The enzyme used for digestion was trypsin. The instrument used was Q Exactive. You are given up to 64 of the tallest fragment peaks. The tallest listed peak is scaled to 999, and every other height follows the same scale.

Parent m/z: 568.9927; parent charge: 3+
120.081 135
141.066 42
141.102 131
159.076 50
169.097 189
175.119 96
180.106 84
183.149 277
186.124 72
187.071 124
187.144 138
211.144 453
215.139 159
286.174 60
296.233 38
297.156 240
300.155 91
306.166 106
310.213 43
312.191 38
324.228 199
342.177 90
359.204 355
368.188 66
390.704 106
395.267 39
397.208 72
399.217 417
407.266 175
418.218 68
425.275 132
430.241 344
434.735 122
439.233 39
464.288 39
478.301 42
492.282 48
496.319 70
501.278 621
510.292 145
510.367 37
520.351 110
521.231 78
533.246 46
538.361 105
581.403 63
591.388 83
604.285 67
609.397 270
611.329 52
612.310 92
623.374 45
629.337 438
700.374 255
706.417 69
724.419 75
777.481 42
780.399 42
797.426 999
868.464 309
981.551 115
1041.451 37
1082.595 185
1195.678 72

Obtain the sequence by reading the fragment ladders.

Precursor record: m/z 568.9927 | charge 3+ | neutral mass 1703.956 Da.

y series, C-terminal residue first, counted from water plus a proton (19.018):
y1 175.119: +156.101 = R
y3 359.204: +184.085 = possibly P + S (order not shown)
y4 430.241: +71.037 = A
y5 501.278: +71.037 = A
y6 629.337: +128.059 = Q
y7 700.374: +71.037 = A
y8 797.426: +97.052 = P
y9 868.464: +71.038 = A
y10 981.551: +113.087 = L/I
y11 1082.595: +101.044 = T
y12 1195.678: +113.083 = L/I
Remainder from the last y ion to MH+: 509.29 = a gap, not read here

b ladder from the N-terminus, baseline proton = 1.007:
b 187.071: +186.064 = possibly W, or A + D, or E + G (order not shown)
b 300.155: +113.084 = L/I
b 397.208: +97.053 = P
b 510.292: +113.084 = L/I
b 623.374: +113.082 = L/I
b 724.419: +101.045 = T

Together the steps give <186.064>LPLLTLAPAQAA<184.085>R, with each open stretch written as its mass. Each L may be isoleucine.

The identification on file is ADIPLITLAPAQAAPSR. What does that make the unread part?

The gap of 186.064 is AD, calculated 186.064.
The gap of 184.085 is PS, calculated 184.085.
Total: 1703.957 Da calculated, 1703.956 Da from the precursor.

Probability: 99%
Peak identities: 175.12 is y1; 359.20 is y3; 180.11 is y3++; 430.24 is y4; 501.28 is y5; 629.34 is y6; 700.37 is y7; 797.43 is y8; 399.22 is y8++; 868.46 is y9; 434.74 is y9++; 981.55 is y10; 1082.60 is y11; 1195.68 is y12; 187.07 is b2; 300.16 is b3; 397.21 is b4; 510.29 is b5; 623.37 is b6; 724.42 is b7; 342.18 is y3-NH3; 611.33 is y6-H2O; 612.31 is y6-NH3; 306.17 is y6-H2O++; 780.40 is y8-NH3; 390.70 is y8-NH3++; 492.28 is b5-H2O; 706.42 is b7-H2O; 159.08 is a2; 141.10 is internal AP-CO; 169.10 is internal AP; 183.15 is internal IP-CO; 187.14 is internal IT-CO; 211.14 is internal IP; 215.14 is internal IT; 286.17 is internal TLA; 297.16 is internal PAQ; 324.23 is internal IPL; 425.28 is internal PLIT; 439.23 is internal PAQAA; 538.36 is internal PLITL; 609.40 is internal PLITLA